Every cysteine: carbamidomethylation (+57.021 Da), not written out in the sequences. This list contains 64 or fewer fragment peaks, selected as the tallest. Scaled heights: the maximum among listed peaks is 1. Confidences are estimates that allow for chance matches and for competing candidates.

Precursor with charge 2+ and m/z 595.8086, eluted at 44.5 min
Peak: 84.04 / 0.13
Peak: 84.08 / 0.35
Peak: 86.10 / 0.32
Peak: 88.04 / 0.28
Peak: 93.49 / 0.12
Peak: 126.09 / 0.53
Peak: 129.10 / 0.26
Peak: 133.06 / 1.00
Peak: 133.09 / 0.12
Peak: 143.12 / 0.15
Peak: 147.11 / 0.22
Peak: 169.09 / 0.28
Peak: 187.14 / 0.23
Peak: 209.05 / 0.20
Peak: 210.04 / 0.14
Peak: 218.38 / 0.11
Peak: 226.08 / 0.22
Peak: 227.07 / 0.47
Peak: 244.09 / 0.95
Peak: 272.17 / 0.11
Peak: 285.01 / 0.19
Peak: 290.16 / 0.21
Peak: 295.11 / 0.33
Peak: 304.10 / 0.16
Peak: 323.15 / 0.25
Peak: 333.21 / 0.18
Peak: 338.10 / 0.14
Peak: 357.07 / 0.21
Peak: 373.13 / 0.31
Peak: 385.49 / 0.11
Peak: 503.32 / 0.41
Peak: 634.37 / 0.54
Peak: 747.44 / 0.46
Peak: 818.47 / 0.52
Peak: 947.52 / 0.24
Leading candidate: DQEALMK[Acetyl]SVK
Assignment confidence: 99%
Modified residues: acetylation on K7
Calculated mass: 1189.6013 Da
From protein: Myb-binding protein 1A (MYBBP1A, Q9BQG0)
Protein's organism: Homo sapiens
Peak identities: E-18 immonium = 84.04 | K-17 immonium = 84.08 | L/I immonium = 86.10 | a1 = 88.04 | K(ac)-17 immonium = 126.09 | y1-18 = 129.10 | K(ac) immonium = 143.12 | y1 = 147.11 | b2-18 = 226.08 | b2-17 = 227.07 | b2 = 244.09 | y3 = 333.21 | b3 = 373.13 | y4 = 503.32 | y5 = 634.37 | y6 = 747.44 | y7 = 818.47 | y8 = 947.52

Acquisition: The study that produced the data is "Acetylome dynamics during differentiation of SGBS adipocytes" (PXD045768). Sample source (organism): Homo sapiens. Digestion protease: trypsin. Measured on Q Exactive HF.